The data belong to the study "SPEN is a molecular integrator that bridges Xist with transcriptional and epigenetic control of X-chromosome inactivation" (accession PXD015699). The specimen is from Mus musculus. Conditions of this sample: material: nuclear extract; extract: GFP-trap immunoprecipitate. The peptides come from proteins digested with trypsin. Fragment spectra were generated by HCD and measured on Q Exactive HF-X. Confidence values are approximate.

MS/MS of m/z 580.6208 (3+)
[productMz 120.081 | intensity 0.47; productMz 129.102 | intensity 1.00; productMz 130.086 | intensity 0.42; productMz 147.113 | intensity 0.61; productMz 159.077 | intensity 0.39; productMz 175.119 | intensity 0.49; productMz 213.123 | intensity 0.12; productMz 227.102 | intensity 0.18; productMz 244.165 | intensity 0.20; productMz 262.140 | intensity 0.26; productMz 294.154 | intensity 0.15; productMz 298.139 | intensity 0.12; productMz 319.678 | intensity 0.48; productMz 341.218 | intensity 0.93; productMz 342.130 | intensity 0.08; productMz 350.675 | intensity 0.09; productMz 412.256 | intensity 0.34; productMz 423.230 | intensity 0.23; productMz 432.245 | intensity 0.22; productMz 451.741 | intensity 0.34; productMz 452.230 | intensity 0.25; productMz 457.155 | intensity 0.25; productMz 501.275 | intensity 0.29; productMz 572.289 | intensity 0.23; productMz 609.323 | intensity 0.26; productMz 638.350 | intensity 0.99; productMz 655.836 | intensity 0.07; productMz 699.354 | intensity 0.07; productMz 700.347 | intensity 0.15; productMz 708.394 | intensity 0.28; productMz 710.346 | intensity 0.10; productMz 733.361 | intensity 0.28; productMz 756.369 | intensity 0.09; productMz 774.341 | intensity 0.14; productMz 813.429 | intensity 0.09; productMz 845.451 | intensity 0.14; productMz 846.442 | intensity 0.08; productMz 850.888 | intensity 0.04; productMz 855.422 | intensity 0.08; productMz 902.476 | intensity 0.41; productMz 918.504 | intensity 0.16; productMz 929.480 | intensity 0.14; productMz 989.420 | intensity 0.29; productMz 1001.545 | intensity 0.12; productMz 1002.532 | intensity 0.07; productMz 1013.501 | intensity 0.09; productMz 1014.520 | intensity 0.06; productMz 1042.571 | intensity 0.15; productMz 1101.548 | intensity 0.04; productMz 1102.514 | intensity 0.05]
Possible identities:
* FKQEPEDDLPEAPPK	0.90
PTMs: none | Chemical formula: C78H118N18O27 | Precursor error: -0.5 ppm | Explained intensity: 50% | Bonds covered: 6 of 14 | From protein: Lysine-specific demethylase 2B (Kdm2b, Q6P1G2) | Protein positions: 862-876
Identified fragments: y1+ +K 147.11, y2+ +P 244.17, y3+ +P 341.22, y4+ +A 412.26, y6+ +PE 638.35, y6++ 319.68, b8+ 989.42, b9+ +L 1102.51, y1-H2O+ 129.10, y1-NH3+ 130.09, int. PEA 298.14, int. PED 342.13, int. PEDD 457.16, imm. F 120.08
Likely also present: LRNEYGPVLHMPTSK, charge 3, m/z 581.31; its peaks: y4+ 432.25, y6+ 700.35, b6+ 733.36, y7+ 813.43, b8+ 929.48, b9+ 1042.57